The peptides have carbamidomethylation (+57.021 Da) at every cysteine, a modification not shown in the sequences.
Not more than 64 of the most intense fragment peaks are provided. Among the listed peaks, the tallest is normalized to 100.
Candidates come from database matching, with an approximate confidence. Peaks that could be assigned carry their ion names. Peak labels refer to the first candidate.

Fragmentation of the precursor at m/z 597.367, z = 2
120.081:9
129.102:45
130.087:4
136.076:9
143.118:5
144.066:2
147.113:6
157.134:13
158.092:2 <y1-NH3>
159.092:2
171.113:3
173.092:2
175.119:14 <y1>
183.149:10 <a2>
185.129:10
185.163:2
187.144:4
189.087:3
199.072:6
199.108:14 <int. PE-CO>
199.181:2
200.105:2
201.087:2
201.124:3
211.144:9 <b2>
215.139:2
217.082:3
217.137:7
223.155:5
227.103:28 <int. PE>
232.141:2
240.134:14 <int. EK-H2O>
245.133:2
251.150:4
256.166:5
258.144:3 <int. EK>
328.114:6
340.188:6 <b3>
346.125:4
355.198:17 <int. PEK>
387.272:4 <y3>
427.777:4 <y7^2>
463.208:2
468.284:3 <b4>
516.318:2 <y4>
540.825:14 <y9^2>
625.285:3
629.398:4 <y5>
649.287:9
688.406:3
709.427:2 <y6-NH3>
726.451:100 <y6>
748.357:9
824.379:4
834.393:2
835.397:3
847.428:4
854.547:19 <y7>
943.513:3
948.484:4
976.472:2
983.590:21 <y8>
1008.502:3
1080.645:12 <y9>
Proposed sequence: IPEKPLEIVR (confidence 0.99)
Modified residues: none
Formula: C55H96N14O15
Monoisotopic mass: 1192.7180 Da
Intensity explained: 57%
Bonds covered: 8 of 9
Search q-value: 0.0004
Residues the ladder does not order: I8-V9

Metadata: enzyme=trypsin. The measurements used Q Exactive HF as the mass spectrometer and HCD for fragmentation.